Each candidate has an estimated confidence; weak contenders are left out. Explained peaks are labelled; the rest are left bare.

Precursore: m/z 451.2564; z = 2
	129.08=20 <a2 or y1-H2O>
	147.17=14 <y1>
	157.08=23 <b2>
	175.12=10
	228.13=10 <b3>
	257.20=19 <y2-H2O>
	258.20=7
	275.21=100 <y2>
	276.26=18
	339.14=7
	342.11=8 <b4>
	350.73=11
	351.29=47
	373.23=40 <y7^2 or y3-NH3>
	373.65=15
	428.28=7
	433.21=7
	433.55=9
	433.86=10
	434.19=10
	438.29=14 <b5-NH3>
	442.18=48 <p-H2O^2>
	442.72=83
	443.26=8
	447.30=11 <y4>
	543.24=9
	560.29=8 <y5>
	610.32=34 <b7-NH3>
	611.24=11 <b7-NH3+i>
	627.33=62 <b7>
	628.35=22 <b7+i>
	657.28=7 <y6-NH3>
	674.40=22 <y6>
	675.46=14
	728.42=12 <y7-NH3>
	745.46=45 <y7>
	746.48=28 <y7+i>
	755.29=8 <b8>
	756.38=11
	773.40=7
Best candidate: GVANLGDKK
Reliability: confident
Alternative assignments: none close
Molecular formula: C38H68N12O13
Error: -5.1 ppm
Matched intensity: 66%
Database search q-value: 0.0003
Observed mass: 900.498 Da
Residues whose order the peaks leave open: G1-V2, G6-D7

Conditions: The sample material stems from Prymnesium parvum. Digested with trypsin. Spectra from Orbitrap Fusion, fragmentation method CID. Fragments were measured at unit resolution, so match them within 0.5 m/z.